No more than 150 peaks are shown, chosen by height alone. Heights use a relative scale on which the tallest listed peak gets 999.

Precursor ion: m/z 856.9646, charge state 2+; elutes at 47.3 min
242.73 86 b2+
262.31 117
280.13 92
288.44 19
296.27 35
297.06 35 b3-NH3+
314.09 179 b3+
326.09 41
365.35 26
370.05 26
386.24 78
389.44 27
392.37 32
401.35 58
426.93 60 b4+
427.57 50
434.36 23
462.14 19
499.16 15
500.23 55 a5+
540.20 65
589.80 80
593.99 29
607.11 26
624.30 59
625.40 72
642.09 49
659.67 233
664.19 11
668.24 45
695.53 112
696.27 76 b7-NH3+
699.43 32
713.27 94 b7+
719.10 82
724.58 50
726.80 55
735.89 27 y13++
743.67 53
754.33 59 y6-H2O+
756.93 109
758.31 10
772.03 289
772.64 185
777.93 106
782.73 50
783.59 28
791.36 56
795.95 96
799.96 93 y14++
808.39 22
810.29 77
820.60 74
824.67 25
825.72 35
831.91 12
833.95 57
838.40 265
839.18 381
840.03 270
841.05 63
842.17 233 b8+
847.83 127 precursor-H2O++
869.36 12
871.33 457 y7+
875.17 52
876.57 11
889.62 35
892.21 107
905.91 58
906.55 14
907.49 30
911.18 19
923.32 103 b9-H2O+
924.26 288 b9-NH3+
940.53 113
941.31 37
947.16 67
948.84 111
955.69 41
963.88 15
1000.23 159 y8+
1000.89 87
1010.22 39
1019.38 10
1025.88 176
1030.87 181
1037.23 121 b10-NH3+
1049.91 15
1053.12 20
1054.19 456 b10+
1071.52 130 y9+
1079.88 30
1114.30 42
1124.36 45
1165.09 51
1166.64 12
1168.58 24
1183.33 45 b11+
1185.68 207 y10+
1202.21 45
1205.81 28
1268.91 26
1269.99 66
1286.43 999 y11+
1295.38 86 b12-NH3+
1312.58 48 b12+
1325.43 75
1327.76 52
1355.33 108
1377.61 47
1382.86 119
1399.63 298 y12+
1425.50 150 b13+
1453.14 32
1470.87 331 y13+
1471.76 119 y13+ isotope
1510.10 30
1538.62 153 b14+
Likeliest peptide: NQAITNAEVIEELIR [0.99]
Formula: C73H125N21O26
Intensity explained: 47%
Precursor neutral mass: 1711.915 Da

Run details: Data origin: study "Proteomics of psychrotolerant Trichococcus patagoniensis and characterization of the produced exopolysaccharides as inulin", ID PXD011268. The sample material stems from Trichococcus patagoniensis. The sample: strain: DSM 18806T; material: cells; treatment: growth at 30 °C; extract: French press lysate, in-gel tryptic digest; fraction: gel slice d. Digestion enzyme: trypsin. MS2 spectra: CID, acquired on LTQ Orbitrap. The fragment scans are low resolution (about ±0.5 m/z).